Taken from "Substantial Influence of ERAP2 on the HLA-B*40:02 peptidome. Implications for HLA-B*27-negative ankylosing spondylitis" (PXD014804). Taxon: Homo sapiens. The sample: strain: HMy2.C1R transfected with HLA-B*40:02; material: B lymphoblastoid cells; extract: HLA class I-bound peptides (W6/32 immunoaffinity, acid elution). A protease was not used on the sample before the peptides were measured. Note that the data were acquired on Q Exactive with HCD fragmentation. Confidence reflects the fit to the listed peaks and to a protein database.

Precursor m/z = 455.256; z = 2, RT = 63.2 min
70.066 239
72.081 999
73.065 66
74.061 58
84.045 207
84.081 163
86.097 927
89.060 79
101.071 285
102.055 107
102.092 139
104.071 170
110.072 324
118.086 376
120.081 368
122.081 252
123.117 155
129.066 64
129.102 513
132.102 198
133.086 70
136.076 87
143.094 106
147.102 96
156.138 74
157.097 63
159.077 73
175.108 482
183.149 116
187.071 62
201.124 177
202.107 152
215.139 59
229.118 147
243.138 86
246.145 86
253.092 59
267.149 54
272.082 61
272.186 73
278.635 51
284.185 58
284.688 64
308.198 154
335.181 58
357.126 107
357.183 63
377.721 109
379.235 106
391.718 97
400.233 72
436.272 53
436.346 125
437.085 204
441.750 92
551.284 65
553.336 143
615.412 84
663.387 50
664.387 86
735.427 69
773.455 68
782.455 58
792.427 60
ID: VEQPPLAGV
Conf.: good
Modifications: none
Elemental formula: C41H68N10O13
Intensity explained: 46%
Bonds covered: 6 of 8
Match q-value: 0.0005
From protein: Nuclear factor of activated T-cells, cytoplasmic 2 (NFATC2, Q13469)
Fragment annotation:
Imm-P 70.066
Imm-V 72.081
Imm-E-H2O 84.045
Imm-L/I 86.097
Imm-Q 101.071
Imm-E 102.055
y1 118.086
y2-H2O 157.097
y2 175.108
a2 201.124
b2 229.118
y3 246.145
int. PPL 308.198
int. PPLA 379.235
b5 551.284
y6 553.336
b8 792.427